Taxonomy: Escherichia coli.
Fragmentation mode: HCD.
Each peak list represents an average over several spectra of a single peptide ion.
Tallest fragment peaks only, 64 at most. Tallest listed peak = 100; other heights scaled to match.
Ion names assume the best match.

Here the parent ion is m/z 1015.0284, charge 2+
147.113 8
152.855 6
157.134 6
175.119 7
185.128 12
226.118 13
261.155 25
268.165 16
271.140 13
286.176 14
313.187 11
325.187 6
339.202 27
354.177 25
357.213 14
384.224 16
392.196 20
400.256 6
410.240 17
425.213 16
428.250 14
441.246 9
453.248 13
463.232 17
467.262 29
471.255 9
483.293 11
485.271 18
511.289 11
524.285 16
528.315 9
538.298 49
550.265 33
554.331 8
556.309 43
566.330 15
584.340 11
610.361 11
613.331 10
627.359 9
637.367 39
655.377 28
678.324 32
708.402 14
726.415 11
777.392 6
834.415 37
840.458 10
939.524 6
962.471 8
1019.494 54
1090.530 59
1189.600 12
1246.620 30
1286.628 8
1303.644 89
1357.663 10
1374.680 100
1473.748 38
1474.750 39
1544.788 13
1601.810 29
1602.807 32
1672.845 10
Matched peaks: y1 (147.113), a2 (157.134), b2 (185.128), y2 (261.155), b3-18 (268.165), int(AAGA) (271.140), b3 (286.176), b4-18 (339.202), b4 (357.213), y3 (392.196), a5 (400.256), b5-18 (410.240), b5 (428.250), y4 (463.232), b6-18 (467.262), b6 (485.271), a7 (528.315), b7-18 (538.298), y5 (550.265), b7 (556.309), b8-18 (637.367), b8 (655.377), y6 (678.324), b9-18 (708.402), b9 (726.415), y7 (777.392), y8 (834.415), b11 (840.458), b12 (939.524), y9 (962.471), y10 (1019.494), y11 (1090.530), y12 (1189.600), y13 (1246.620), y14 (1303.644), y15-17 (1357.663), y15 (1374.680), y16 (1473.748), y16 iso1 (1474.750), y17 (1544.788), y18 (1601.810), y18 iso1 (1602.807), y19 (1672.845)
Suggested sequence: LATAAGAVAGGVAGQGVQSAMNK
Assignment confidence: 99%
Could also be: -
Modified residues: none | Formula: C84H145N27O29S | Monoisotopic mass: 2028.0422 Da | Source protein: Outer membrane lipoprotein SlyB (slyB, P0A905) | Residues: 86-108 | Taxon: Escherichia coli